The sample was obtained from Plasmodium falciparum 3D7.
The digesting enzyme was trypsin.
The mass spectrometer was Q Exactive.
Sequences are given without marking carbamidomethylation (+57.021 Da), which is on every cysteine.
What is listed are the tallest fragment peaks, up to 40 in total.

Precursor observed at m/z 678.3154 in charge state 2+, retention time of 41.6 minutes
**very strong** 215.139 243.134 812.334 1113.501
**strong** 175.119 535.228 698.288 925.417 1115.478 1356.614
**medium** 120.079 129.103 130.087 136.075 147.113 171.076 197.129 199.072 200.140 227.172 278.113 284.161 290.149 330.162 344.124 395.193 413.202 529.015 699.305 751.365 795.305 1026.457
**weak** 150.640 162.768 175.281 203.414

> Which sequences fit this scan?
{"LESTLNYNMDR": "99%"}

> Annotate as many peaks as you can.
mz,ion
136.075,imm. Y
175.119,y1
215.139,a2
243.134,b2
278.113,internal-NY
290.149,y2
330.162,b3
413.202,b4-18
535.228,y4
698.288,y5
795.305,y6-17
812.334,y6
925.417,y7
1026.457,y8
1113.501,y9

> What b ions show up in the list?
b2 and b3.

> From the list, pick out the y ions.
y1, y2, y4, y5, y6, y7, y8 and y9.